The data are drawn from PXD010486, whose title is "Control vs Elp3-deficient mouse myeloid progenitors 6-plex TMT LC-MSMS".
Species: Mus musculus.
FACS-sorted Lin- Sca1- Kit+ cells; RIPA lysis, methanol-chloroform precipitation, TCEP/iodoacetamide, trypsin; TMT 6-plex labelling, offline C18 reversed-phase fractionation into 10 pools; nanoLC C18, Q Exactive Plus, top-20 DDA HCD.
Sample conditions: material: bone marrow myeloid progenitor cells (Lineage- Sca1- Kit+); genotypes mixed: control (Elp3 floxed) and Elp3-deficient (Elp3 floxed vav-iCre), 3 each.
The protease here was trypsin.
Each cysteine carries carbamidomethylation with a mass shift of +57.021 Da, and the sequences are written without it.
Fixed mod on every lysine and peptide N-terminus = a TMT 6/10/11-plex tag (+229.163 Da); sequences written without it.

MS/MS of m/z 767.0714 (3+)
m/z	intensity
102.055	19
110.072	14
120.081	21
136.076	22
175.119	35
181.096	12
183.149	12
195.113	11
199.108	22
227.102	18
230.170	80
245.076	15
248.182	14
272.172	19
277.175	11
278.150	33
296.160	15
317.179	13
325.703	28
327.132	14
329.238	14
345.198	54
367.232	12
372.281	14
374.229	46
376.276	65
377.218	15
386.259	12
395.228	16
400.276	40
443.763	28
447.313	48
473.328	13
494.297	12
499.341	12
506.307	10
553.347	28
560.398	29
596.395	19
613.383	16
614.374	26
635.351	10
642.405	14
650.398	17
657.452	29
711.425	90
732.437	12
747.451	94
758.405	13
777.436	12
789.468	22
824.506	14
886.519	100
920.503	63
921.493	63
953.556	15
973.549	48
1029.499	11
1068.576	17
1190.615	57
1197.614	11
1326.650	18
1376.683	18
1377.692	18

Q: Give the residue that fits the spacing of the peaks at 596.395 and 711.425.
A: The match is aspartate (D): gap 115.030, residue mass 115.027.

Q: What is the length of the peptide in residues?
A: 19 amino acid residues.

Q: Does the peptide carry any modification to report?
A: No, none.

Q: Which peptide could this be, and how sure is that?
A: GLPVDIEDEEPEPPPAIPR
Match probability: 99%

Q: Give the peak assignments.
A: 175.119 [y_1 +R], 272.172 [y_2 +P], 553.347 [y_5 +PAI], 277.175 [y_5^2+], 650.398 [y_6 +P], 325.703 [y_6^2+], 747.451 [y_7 +P], 374.229 [y_7^2+], 973.549 [y_9 +PE], 400.276 [b_2 +GL], 596.395 [b_4 +PV], 711.425 [b_5 +D], 824.506 [b_6 +I], 953.556 [b_7 +E], 1068.576 [b_8 +D], 1197.614 [b_9 +E], 372.281 [a_2], 102.055 [imm E], 230.170 [tag ion]

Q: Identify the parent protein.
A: Mitogen-activated protein kinase kinase kinase kinase 1 (Map4k1, P70218), residues 297 to 315.